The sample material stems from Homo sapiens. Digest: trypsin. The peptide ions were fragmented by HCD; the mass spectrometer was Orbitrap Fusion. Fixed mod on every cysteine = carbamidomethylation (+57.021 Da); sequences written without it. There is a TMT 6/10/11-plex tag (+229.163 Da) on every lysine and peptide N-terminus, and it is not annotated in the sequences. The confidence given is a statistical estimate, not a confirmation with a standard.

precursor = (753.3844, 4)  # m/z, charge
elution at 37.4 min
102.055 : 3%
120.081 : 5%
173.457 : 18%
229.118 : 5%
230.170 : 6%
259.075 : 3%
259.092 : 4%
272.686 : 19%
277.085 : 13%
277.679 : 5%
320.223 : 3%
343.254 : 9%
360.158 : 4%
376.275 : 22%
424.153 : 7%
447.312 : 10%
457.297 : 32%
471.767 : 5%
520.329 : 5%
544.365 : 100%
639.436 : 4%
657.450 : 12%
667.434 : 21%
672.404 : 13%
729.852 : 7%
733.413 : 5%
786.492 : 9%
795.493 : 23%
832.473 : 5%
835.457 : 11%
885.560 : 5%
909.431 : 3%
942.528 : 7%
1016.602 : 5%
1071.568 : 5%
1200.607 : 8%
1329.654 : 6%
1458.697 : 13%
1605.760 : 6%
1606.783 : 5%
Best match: INPLQM(+15.99)EEEEFM(+15.99)EIMVEIPAK [probable, 90%]; or INPLQM(+15.99)EEEEFMEIM(+15.99)VEIPAK [unlikely, 5%]
Localization is not certain.
Modifications: oxidation on M6 and oxidation on M12 | Calculated monoisotopic mass: 3009.5155 Da | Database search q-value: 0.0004 | Neutral mass: 3009.508 Da | Order not fixed by the main ion series: P3-L4, M12-I14
Peak identities (top candidate):
- 102.06: imm E
- 120.08: imm F
- 229.12: internal VE
- 230.17: whole tag
- 259.08: internal M(+15.99)E-H2O
- 259.09: internal EE
- 272.69: y3^2+
- 277.09: internal M(+15.99)E
- 343.25: b1
- 360.16: internal MVE
- 376.28: y1
- 424.15: internal EFM(+15.99)
- 447.31: y2
- 457.30: b2
- 544.37: y3
- 639.44: y4-H2O
- 657.45: y4
- 667.43: b4
- 786.49: y5
- 795.49: b5
- 885.56: y6
- 942.53: b6
- 1016.60: y7
- 1071.57: b7
- 1200.61: b8
- 1329.65: b9
- 1458.70: b10
- 1605.76: b11